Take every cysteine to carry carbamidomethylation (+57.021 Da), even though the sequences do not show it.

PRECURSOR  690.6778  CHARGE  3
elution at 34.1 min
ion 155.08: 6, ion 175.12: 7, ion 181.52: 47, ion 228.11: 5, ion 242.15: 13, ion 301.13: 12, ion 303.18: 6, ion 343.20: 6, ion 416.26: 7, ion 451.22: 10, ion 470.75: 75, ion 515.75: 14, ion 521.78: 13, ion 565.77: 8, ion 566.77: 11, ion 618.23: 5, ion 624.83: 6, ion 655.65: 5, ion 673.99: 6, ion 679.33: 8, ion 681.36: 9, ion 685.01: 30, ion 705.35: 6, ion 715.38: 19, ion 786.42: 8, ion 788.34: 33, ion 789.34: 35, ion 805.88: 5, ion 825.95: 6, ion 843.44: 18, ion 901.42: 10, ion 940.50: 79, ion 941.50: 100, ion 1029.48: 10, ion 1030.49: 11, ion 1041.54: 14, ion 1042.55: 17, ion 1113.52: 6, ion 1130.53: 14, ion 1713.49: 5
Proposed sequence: YHGEMAVLQTPGAGNQLQR
Posterior probability: 99%
Alternatives: none in contention
Formula: C88H140N28O28S; Theoretical neutral mass: 2069.0113 Da; Precursor error: +0.2 ppm; Cleavages seen: 12 of 18; Protein: Uncharacterized protein (CHLRE_17g732150v5, A8JFD9); Precursor neutral mass: 2069.012 Da; Residues the ladder does not order: Y1-H2, G3-M5, A6-V7, G14-Q16
Matched peaks: 175.12 (y1), 303.18 (y2), 416.26 (y3), 715.38 (y6), 786.42 (y7), 843.44 (y8), 940.50 (y9), 470.75 (y9^2), 1041.54 (y10), 301.13 (b2), 618.23 (b5), 788.34 (b7), 901.42 (b8), 451.22 (b8^2), 1029.48 (b9), 1130.53 (b10), 565.77 (b10^2), 685.01 (precursor-NH3^3), 155.08 (int PG), 242.15 (int LQ), 343.20 (int LQT), 1030.49 (b9 13C), 1042.55 (y10 13C)

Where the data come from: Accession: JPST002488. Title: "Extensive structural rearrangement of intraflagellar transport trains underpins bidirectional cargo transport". Sample from Chlamydomonas reinhardtii. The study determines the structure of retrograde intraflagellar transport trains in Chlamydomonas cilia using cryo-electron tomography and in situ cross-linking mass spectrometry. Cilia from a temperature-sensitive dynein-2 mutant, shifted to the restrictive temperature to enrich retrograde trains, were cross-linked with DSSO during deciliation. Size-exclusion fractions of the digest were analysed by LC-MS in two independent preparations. Experimental condition: strain: CC-4422 (dhc1b-3, mt+); genotype: dhc1b-3 temperature-sensitive dynein-2 heavy chain mutant; material: cilia; treatment: 34 °C for 10 hours, in situ DSSO cross-linking; medium: Tris-acetate-phosphate (TAP); extract: DSSO cross-linked peptides, size exclusion chromatography fraction; fraction: SEC C4. Digestion: trypsin. Acquisition instrument: Orbitrap Eclipse.